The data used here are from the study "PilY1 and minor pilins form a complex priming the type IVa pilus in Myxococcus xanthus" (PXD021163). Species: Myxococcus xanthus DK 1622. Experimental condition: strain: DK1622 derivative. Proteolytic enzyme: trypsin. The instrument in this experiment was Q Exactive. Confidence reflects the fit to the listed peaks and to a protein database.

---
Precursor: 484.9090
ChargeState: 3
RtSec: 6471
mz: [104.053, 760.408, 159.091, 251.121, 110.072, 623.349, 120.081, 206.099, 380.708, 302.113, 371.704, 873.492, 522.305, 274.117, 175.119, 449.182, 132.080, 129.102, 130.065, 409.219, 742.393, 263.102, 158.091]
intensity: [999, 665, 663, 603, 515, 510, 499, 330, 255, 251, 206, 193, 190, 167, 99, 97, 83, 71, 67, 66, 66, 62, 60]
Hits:
1. MFDWLHTLFSR (prob. 99%)
Modified residues: none
Formula: C69H97N17O16S
Theoretical neutral mass: 1451.7020 Da
Bond coverage: 6 of 10
Protein: Cell shape-determining protein MreB (mreB, A0A7Y4M679)
Residues: 1-11
Species: Myxococcus xanthus
Stretches of unproven order: M1-W4, F9-S10
Ion assignments: imm. M 104.053 | imm. H 110.072 | imm. F 120.081 | y1-NH3 158.091 | imm. W 159.091 | y1 175.119 | a2 251.121 | FD internal 263.102 | DW-CO internal 274.117 | DW internal 302.113 | y6-H2O++ 371.704 | y6++ 380.708 | y3 409.219 | FDW internal 449.182 | y4 522.305 | y5 623.349 | y6-H2O 742.393 | y6 760.408 | y7 873.492